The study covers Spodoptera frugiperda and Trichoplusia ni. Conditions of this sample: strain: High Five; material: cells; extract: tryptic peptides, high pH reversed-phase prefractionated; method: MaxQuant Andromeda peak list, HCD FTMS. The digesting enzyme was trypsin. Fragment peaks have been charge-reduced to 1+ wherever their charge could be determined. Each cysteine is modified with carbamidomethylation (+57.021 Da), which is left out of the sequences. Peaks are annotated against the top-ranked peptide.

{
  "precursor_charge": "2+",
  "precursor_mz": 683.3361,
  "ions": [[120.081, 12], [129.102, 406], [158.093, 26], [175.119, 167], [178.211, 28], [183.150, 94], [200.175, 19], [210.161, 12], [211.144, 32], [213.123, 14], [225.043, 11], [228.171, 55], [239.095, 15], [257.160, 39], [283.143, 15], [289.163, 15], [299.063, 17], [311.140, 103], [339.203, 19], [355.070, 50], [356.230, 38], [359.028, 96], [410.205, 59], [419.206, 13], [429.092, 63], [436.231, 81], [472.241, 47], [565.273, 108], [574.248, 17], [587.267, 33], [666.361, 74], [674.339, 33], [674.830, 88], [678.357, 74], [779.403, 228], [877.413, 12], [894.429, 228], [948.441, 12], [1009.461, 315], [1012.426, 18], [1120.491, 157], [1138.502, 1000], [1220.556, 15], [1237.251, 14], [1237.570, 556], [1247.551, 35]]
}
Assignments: y9 (1138.502); y10 (1237.570); y8 (1009.461); y6 (779.403); y7 (894.429); y1 (175.119); y9-H2O (1120.491); y4 (565.273); precursor-NH3++ (674.830); y3 (436.231); y5 (678.357); b2 (228.171); b4 (472.241); b5 (587.267); b2-NH3 (211.144); y1-NH3 (158.093); a2 (200.175); b3-H2O (339.203); y2 (289.163); y3-NH3 (419.206); immonium F (120.081); y7-NH3 (877.413); b2-H2O (210.161)
Likeliest peptide: KVEDDTIEFNR
Match confidence: very strong
Chemical formula: C58H92N16O22
Monoisotopic mass: 1364.6572 Da
Precursor error: +0.3 ppm
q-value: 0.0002
From protein: Septin (LOC113502852, A0A7E5WI61)
Position in protein: 389-399
Species: Trichoplusia ni
Precursor neutral mass: 1364.658 Da
Residues the ladder does not order: none